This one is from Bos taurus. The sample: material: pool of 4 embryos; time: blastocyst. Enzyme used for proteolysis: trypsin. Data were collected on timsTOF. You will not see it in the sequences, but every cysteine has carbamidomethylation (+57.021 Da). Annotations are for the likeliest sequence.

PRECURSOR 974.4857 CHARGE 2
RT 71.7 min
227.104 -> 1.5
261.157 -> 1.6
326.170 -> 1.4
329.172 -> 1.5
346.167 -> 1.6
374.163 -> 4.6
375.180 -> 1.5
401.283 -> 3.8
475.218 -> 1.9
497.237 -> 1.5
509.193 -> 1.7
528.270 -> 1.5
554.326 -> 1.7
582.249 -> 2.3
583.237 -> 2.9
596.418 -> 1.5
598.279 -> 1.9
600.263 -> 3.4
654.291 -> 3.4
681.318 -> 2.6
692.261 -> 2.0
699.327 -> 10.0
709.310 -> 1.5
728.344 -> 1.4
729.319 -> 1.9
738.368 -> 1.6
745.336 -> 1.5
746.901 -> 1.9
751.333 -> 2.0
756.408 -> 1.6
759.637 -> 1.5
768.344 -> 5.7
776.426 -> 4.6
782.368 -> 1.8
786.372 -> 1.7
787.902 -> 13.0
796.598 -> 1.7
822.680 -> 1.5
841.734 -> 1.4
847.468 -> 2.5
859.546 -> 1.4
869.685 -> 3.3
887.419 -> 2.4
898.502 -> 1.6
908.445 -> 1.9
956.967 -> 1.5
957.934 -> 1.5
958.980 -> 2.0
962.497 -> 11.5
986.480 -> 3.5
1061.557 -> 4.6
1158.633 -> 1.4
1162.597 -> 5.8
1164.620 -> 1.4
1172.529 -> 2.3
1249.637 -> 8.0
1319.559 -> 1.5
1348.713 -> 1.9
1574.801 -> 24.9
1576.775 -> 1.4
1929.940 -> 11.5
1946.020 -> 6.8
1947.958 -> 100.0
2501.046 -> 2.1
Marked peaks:
y3 +LIR 401.28
y6 +M(ox)LD 776.43
y7 +A 847.47
y8 +D 962.50
y9 +V 1061.56
y10 +T 1162.60
y11 +S 1249.64
y12 +V 1348.71
y14 +PE 1574.80
y14++ 787.90
b4 374.16
b6 +PE 600.26
b7 +V 699.33
b8 +S 786.37
b9 +T 887.42
b10 +V 986.48
b12 +DA 1172.53
b13 +M(ox) 1319.56
b6-H2O 582.25
b6-NH3 583.24
b7-H2O 681.32
b8-H2O 768.34
a4 346.17
prec 1947.96
int(PEV) 326.17
Candidate peptides:
1. TGNTPEVSTVDAM(ox)LDLIR | confident, 99%
Modifications: oxidation on M13
Theoretical neutral mass: 1946.9619 Da
Explained intensity: 73%
Bond coverage: 10 of 17
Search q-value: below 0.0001
Order not fixed by the main ion series: T1-T4, P5-E6, L14-D15, L16-R18